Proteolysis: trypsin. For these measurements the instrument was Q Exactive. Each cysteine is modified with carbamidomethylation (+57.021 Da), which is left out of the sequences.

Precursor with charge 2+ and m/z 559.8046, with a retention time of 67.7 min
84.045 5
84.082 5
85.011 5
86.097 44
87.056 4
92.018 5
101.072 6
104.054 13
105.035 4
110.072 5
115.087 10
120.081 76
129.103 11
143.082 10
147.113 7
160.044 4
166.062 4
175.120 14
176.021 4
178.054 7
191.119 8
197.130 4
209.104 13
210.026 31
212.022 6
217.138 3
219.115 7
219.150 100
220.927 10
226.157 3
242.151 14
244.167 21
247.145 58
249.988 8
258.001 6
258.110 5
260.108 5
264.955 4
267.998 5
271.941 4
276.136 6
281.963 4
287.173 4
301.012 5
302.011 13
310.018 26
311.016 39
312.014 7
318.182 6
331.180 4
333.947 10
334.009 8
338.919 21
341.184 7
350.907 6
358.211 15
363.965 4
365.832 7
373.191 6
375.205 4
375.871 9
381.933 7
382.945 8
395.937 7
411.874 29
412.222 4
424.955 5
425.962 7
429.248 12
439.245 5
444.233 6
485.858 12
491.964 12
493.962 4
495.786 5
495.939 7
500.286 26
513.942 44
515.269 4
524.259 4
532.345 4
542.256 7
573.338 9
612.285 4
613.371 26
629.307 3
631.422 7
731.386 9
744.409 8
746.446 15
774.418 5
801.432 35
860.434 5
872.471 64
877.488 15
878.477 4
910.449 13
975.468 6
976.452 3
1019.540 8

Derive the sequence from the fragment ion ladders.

Precursor m/z 559.8046, charge 2+, neutral mass 1117.595 Da.

We read the y series from the C-terminus, starting from water plus a proton (19.018):
y1 147.113: +128.095 = K
y2 244.167: +97.054 = P
y3 358.211: +114.044 = N
y4 429.248: +71.037 = A
y5 500.286: +71.038 = A
y6 613.371: +113.085 = L/I
y7 744.409: +131.038 = M
y8 801.432: +57.023 = G
y9 872.471: +71.039 = A
y10 1019.540: +147.069 = F
Between the last y ion and the whole peptide (MH+): 99.06 = V

The b-ion series, read from the N-terminus, with a start of 1.007 (one proton):
b2 247.145: +246.138 = a gap (could be F + V, in either order)
b3 318.182: +71.037 = A
b4 375.205: +57.023 = G

Result: VFAGMIAANPK, 1117.595 Da (calculated). The masses do not tell L from I, so that choice is not read from the ladders.

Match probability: 99%
Interpreted peaks: 84.082 = K-NH3 immonium, 86.097 = L/I immonium, 87.056 = N immonium, 104.054 = M immonium, 115.087 = int AA-CO, 120.081 = F immonium, 129.103 = y1-H2O, 143.082 = int AA, 147.113 = y1, 191.119 = int FA-CO, 219.115 = int FA, 219.150 = a2, 226.157 = y2-H2O, 244.167 = y2, 247.145 = b2, 260.108 = int AGM, 276.136 = int FAG, 318.182 = b3, 341.184 = y3-NH3, 358.211 = y3, 375.205 = b4, 412.222 = y4-NH3, 429.248 = y4, 500.286 = y5, 613.371 = y6, 744.409 = y7, 801.432 = y8, 872.471 = y9, 1019.540 = y10
Probably co-isolated: AGLMDVSGLKK, 2+, precursor 559.82. Ions: 242.151 = b3, 373.191 = b4, 532.345 = y5, 746.446 = y7, 877.488 = y8